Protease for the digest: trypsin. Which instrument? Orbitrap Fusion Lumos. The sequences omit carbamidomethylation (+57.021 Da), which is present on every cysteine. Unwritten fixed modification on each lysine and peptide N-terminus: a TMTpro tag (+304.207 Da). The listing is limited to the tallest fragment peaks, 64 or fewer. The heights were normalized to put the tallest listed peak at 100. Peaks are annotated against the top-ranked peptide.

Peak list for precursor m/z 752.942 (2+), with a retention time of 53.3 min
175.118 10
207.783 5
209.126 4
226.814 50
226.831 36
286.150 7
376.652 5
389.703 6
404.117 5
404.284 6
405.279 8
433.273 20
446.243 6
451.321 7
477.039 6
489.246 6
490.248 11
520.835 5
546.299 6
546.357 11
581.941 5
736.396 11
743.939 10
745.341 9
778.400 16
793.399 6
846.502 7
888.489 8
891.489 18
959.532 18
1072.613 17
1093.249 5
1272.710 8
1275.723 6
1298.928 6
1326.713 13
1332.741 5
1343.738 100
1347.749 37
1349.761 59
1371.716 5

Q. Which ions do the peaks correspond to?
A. 175.118 = y(1) +R | 546.299 = y(5) | 888.489 = y(8) +TQL | 959.532 = y(9) +A | 1072.613 = y(10) +L | 433.273 = b(1) +Q | 546.357 = b(2) +L | 846.502 = b(5) +ATQ | 286.150 = y(2)-NH3 | 405.279 = a(1) | 743.939 = precursor-H2O++

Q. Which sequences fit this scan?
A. QLATQLSGVQR
Estimated confidence: 99%

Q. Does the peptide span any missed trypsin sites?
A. Count: 0.

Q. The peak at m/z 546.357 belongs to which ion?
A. It is b(2) at m/z 546.357: the first 2 residues (QL), charge 1+.